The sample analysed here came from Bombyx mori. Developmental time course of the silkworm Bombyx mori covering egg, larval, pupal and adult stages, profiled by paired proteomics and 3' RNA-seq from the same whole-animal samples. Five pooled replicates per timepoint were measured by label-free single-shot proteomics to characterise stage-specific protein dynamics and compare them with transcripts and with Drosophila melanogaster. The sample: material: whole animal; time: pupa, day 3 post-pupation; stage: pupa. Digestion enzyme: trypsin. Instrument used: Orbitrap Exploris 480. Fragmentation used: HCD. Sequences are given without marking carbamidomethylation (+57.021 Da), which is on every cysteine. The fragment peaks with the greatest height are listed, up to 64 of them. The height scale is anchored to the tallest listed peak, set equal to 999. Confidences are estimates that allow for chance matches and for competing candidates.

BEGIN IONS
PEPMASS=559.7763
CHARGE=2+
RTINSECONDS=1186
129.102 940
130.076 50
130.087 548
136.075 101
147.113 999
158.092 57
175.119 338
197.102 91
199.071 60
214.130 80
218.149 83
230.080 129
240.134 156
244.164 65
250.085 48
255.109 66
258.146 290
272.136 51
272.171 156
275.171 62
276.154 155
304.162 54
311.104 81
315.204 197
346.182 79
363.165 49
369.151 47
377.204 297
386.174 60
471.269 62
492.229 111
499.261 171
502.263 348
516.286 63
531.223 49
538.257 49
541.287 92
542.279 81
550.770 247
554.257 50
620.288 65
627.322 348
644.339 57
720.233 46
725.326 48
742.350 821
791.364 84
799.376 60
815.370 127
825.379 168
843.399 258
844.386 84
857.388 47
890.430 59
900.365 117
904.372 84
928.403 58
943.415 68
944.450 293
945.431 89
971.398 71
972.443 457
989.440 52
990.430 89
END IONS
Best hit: DRNLQDTEK, firm
PTMs: none; Formula: C44H75N15O19; Monoisotopic mass: 1117.5364 Da; Precursor error: +1.5 ppm; Share of listed intensity explained: 67%; Bond coverage: 8 of 8; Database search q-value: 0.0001; Protein: Lysosomal thiol reductase IP30 (692888, A0A8R2G8H0); Location: 117-125; Precursor neutral mass: 1117.538 Da; Residues whose order the peaks leave open: none
Peak annotations:
147.113,y1 +K
276.154,y2 +E
377.204,y3 +T
492.229,y4 +D
620.288,y5 +Q
502.263,y8^2 +RNL
272.136,b2 +DR
386.174,b3 +N
499.261,b4 +L
627.322,b5 +Q
742.350,b6 +D
843.399,b7 +T
972.443,b8 +E
129.102,y1-H2O
130.087,y1-NH3
258.146,y2-H2O
255.109,b2-NH3
369.151,b3-NH3
725.326,b6-NH3
363.165,b6-NH3^2
825.379,b7-H2O
471.269,a4
944.450,a8
550.770,parent-H2O^2